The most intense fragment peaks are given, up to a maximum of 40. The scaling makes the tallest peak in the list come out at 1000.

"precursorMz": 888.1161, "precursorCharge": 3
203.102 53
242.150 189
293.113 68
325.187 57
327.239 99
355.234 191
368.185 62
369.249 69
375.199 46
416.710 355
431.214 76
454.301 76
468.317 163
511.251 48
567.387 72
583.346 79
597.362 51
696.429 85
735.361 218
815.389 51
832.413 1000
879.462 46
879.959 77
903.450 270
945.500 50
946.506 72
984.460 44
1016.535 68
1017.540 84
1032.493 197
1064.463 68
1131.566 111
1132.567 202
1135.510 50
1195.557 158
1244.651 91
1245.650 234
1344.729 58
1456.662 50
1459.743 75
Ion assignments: y7 (832.41); y7²⁺ (416.71); y8 (903.45); y6 (735.36); y9 (1032.49); b4 (355.23); b3 (242.15); b5 (468.32); y10 (1195.56); a4 (327.24); b7 (696.43); b6 (567.39); int. AAII (369.25); int. YE (293.11); y6²⁺ (368.19); int. PVQ (325.19); y7-NH3 (815.39); y13 (1456.66); int. PVQGE (511.25)
Candidates, best first:
1. VAAIIVEPVQGEGGFYEAPPGFMQR | 90%
Elemental formula: C122H184N30O35S
Calculated mass: 2661.3261 Da
Error: +0.1 ppm
Matched intensity: 67%
Bonds covered: 11 of 24
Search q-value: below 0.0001
Protein match: 4-aminobutyrate aminotransferase apoenzyme (Pden_2338, A1B4I5)
Location: 197-221
Species: Paracoccus denitrificans
Neutral mass: 2661.326 Da
Apparently also in the isolation window: TTLDVLDAEQSLLEAR/2 at m/z 887.46, with b2 (203.10); y3 (375.20); b4 (431.21); y8 (945.50); y9 (1016.54); y10 (1131.57); y11 (1244.65)

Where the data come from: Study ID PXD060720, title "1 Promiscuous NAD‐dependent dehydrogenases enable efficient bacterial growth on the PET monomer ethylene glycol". This sample is of Paracoccus denitrificans SD1 origin. Sample conditions: material: cells. enzyme=trypsin. Which instrument and fragmentation? Orbitrap Exploris 480 and HCD.